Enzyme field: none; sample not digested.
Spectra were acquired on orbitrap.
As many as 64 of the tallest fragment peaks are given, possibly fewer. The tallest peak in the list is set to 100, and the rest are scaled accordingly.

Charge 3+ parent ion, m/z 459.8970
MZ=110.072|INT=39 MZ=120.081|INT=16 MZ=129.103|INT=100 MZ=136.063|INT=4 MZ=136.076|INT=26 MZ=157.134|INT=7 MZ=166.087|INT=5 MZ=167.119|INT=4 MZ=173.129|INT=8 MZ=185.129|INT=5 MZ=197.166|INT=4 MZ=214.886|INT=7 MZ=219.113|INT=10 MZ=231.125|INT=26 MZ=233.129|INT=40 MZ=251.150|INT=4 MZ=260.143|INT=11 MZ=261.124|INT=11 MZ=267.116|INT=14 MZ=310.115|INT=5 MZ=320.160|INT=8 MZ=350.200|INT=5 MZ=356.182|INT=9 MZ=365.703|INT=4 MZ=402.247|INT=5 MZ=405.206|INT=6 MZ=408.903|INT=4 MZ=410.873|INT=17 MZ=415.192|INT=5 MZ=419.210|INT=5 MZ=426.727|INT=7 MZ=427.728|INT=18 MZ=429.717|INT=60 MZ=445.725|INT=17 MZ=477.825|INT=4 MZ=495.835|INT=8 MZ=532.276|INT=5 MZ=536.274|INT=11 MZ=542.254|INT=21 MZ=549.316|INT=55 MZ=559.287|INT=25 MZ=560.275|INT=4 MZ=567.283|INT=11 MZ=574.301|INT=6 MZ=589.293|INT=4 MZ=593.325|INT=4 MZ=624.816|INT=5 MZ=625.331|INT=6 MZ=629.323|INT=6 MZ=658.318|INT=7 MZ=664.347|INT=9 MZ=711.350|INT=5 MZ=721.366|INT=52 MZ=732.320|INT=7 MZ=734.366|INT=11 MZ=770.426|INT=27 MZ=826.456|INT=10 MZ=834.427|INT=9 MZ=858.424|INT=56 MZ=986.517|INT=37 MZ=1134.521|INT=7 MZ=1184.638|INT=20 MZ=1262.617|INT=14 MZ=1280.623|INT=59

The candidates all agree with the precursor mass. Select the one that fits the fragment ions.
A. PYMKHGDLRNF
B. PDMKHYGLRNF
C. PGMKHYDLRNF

It is A, PYMKHGDLRNF. Counting the matched b and y ions gives 11 for A, 4 for B and 5 for C.

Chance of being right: 0.99
Marked peaks: imm. H 110.072; imm. F 120.081; imm. Y 136.076; y1 166.087; a2 233.129; MK internal 260.143; b2 261.124; HGD internal 310.115; b5-H2O²⁺ 320.160; b7²⁺ 415.192; y3-NH3 419.210; y7²⁺ 429.717; y4 549.316; y9²⁺ 559.287; y5 664.347; y6 721.366; y7 858.424; y8 986.517; y10-H2O 1262.617; y10 1280.623